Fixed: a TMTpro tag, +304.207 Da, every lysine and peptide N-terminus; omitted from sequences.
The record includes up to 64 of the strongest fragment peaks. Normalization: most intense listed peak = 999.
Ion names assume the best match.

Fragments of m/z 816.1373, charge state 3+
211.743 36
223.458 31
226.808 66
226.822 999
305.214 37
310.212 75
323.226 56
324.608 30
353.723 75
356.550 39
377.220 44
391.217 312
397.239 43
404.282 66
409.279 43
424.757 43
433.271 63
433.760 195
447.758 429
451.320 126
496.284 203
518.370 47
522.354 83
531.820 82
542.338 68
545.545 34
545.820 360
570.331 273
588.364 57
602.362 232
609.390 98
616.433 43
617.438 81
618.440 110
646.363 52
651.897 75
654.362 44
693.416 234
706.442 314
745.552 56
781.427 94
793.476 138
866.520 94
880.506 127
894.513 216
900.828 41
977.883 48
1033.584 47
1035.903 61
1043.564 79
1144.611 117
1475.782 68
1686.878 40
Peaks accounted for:
mz,ion
451.320,y1+ +K
522.354,y2+ +A
609.390,y3+ +S
706.442,y4+ +P
353.723,y4++
793.476,y5+ +S
397.239,y5++
880.506,y6+ +S
1043.564,y7+ +Y
1144.611,y8+ +T
433.271,b1+ +Q
570.331,b2+ +H
781.427,b4+ +PN
391.217,b4++
894.513,b5+ +I
447.758,b5++
496.284,b6++ +P
545.820,b7++ +V
602.362,b8++ +L
651.897,b9++ +V
693.416,b10-H2O++
542.338,a2+
866.520,a5+
310.212,internal-IPV
409.279,internal-PVLV
305.214,whole tag
Match: QHPNIPVLVTYSSPSAK
ID confidence: firm
Runners-up: none
Elemental formula: C99[13C]14H182N24[15N]4O31 | Theoretical neutral mass: 2445.3877 Da | Bonds covered: 15 of 16 | Taxon: Bdellovibrio bacteriovorus | Observed mass: 2445.390 Da

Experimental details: Sampled organism(s): Bdellovibrio bacteriovorus HD100. Recorded for this sample: strain: HD100 and K-12 MG1655; material: cell pellet; genotype: wild type; medium: Ca/HEPES buffer. Protease used: trypsin. Acquisition was done on Orbitrap Fusion Lumos.